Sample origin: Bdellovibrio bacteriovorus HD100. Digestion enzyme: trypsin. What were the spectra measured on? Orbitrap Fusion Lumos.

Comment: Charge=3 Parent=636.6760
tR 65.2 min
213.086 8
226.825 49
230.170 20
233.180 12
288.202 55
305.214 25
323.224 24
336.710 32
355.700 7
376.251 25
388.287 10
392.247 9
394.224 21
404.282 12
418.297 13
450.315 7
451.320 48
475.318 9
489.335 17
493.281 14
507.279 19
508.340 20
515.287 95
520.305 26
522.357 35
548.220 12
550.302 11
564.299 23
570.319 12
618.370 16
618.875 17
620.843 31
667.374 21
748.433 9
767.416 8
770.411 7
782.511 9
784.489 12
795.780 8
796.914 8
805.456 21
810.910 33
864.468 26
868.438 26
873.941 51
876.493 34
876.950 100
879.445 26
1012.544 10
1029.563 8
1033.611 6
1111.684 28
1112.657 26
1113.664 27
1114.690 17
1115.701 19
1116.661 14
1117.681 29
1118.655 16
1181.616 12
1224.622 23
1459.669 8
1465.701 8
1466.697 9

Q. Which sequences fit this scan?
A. [+304.2071]-SQFPDLEDRVEIR (99%)

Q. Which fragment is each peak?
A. {"y2": 288.202, "intact tag": 305.214, "y5^2+": 336.710, "b1": 392.247, "y6^2+": 394.224, "y8^2+": 515.287, "b2": 520.305, "b3": 667.374, "y6-NH3": 770.411, "b11^2+": 810.910, "b5": 879.445, "y8-NH3": 1012.544, "y8": 1029.563, "y10-NH3": 1224.622}